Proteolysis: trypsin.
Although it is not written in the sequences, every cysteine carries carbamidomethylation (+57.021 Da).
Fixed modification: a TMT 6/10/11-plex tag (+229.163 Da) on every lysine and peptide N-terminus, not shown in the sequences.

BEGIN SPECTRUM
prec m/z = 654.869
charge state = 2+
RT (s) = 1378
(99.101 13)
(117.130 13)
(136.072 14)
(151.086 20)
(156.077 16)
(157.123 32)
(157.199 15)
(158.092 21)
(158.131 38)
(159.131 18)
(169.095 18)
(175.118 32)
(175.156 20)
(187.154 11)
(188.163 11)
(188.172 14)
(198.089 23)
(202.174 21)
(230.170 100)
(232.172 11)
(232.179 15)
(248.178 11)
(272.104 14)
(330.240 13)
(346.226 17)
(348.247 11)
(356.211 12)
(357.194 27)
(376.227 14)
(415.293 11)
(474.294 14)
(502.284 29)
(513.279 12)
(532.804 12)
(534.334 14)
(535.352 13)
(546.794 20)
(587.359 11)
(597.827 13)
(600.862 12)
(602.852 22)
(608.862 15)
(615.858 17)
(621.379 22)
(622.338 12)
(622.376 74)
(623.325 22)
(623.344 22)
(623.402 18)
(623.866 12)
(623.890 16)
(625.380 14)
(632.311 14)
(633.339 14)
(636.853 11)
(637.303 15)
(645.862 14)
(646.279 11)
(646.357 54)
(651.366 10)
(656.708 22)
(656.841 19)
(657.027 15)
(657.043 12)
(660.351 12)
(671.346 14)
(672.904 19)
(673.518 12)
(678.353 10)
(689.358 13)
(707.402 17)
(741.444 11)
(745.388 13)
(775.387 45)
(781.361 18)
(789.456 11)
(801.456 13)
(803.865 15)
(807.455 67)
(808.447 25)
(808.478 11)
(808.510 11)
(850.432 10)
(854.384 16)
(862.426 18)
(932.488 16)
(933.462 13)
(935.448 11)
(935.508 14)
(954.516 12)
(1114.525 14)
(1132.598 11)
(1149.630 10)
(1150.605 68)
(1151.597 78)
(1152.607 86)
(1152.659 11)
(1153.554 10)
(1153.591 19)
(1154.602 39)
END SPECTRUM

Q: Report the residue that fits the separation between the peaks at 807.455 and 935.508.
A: The gap equals 128.053 and corresponds to glutamine (Q), which has a residue mass of 128.059.

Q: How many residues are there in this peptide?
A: Length: 8 residues.

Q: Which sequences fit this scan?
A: GSQWSSAK - 99%

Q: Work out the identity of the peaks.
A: 230.170: whole tag | 346.226: a2 | 356.211: b2-H2O | 474.294: a3 | 502.284: b3 | 534.334: y3 | 621.379: y4 | 645.862: precursor-H2O^2 | 646.357: precursor-NH3^2 | 671.346: b4-NH3 | 775.387: b5 | 789.456: y5-H2O | 807.455: y5 | 862.426: b6 | 933.462: b7 | 935.508: y6

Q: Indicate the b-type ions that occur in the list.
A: b3, b5, b6 and b7.